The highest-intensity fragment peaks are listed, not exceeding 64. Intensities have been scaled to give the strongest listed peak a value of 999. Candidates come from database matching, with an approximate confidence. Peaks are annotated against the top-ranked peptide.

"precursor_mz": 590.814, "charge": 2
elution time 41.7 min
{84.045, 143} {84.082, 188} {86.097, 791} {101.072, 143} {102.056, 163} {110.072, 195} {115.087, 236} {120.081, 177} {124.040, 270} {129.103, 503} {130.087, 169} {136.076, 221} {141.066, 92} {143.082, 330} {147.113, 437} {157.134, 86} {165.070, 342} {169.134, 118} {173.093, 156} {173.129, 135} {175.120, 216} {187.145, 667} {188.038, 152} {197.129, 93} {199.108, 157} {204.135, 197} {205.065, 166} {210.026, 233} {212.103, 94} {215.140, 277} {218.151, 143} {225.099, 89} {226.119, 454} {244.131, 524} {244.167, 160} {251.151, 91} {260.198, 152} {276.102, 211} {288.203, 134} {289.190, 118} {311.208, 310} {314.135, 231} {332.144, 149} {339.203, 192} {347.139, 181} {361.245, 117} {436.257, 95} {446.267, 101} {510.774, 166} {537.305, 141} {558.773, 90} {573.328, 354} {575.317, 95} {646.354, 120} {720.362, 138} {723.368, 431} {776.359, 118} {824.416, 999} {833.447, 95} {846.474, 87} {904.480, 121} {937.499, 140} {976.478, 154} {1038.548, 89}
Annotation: 147.113: y1, 218.151: y2, 289.190: y3, 436.257: y4, 537.305: y5, 723.368: y7, 824.416: y8, 937.499: y9, 1038.548: y10, 143.082: b2, 244.131: b3, 129.103: y1-H2O, 130.087: y1-NH3, 510.774: y10-H2O++, 226.119: b3-H2O, 339.203: b4-H2O, 115.087: a2, 173.093: AT internal, 187.145: TI-CO internal, 197.129: TI-H2O internal, 215.140: TI internal, 84.045: Imm-E-H2O, 84.082: Imm-K-NH3, 86.097: Imm-L/I, 102.056: Imm-E, 120.081: Imm-F
Possible identities:
- AATITGETFAAK (secure, 99%)
PTMs: none
Chemical formula: C52H85N13O18
Intensity explained: 56%
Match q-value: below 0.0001
Taxon: Ectocarpus siliculosus
Stretches of unproven order: G6-E7

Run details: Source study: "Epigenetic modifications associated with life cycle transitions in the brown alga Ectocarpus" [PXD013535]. This sample is of Ectocarpus siliculosus origin. Proteolytic enzyme: trypsin. Fragmentation by HCD; spectra measured on Q Exactive HF-X.